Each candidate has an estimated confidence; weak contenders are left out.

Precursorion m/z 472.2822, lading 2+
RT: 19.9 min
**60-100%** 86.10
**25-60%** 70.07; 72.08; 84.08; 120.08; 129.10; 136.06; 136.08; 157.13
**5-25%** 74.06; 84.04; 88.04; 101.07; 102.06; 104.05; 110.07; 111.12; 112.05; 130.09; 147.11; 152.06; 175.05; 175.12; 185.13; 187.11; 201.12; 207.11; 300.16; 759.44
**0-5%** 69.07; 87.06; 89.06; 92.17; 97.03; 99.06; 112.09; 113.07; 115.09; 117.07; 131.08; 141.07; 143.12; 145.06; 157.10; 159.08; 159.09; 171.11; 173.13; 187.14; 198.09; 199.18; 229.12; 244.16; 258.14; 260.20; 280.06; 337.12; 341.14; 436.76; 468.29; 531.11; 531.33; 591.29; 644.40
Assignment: ALDLDRLK (prob. 0.99)
Mods: none
Theoretical neutral mass: 942.5498 Da
Intensity explained: 43%
Measured neutral mass: 942.550 Da
Residues whose order the peaks leave open: D5-R6
Matched peaks:
y1	147.11
y2	260.20
y4	531.33
y5	644.40
y6	759.44
y7^2+	436.76
b2	185.13
b3	300.16
y1-18	129.10
y1-17	130.09
a2	157.13
imm(K-17)	84.08
imm(L/I)	86.10
imm(D)	88.04
imm(R-17)	112.09

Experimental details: The sample was obtained from Caulobacter vibrioides NA1000. Sample conditions: strain: NA1000; material: cells; genotype: wild type; time: exponential phase; medium: PYE; extract: SCX fraction, IMAC phosphopeptide enrichment. Digestion protease: trypsin. Instrument: Q Exactive (fragmentation by HCD).